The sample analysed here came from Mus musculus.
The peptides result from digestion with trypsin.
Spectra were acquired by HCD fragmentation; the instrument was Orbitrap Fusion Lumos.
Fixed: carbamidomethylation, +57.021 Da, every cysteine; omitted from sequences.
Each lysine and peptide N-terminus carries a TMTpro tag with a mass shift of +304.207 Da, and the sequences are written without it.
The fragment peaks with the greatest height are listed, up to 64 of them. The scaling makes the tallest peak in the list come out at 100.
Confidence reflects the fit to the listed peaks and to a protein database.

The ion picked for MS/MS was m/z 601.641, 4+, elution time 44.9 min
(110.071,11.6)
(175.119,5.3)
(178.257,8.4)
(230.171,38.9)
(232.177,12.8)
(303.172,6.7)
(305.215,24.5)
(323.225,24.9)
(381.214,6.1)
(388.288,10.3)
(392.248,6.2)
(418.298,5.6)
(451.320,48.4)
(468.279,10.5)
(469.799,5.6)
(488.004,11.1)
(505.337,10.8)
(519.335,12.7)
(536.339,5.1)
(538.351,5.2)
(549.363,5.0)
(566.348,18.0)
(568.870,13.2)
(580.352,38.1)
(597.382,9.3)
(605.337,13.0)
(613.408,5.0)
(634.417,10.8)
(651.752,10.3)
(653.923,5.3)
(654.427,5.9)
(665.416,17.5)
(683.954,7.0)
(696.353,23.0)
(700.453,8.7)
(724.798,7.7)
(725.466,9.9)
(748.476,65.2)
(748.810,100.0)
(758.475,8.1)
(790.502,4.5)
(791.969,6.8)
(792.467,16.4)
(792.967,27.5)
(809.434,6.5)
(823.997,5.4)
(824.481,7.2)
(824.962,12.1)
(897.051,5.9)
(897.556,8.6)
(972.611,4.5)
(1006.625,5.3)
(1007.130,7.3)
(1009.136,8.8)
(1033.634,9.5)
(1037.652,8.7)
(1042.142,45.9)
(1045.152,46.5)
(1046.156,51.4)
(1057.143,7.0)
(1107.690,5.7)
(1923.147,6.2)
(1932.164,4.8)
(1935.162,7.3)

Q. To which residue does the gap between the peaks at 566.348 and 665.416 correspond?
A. Subtraction gives 99.068, which matches the residue mass of valine (V) (99.068).

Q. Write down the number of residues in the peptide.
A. 12 residues in total.

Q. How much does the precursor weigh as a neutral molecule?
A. (m/z − 1.00728) × 4 = 2402.535 Da.

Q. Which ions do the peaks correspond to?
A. 451.32 [y(1)], 566.35 [y(2)], 665.42 [y(3)], 549.36 [y(4)^2], 634.42 [y(6)^2], 683.95 [y(7)^2], 790.50 [y(10)^2], 392.25 [b(1)], 469.80 [b(4)^2], 1037.65 [b(5)], 519.34 [b(5)^2], 568.87 [b(6)^2], 597.38 [b(7)^2], 653.92 [b(8)^2], 613.41 [b(10)^3], 651.75 [b(11)^3], 305.22 [intact tag], 654.43 [b(8)^2 isotope]

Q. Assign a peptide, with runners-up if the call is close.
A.
1) SKGGVVGIKVDK, confident, 99%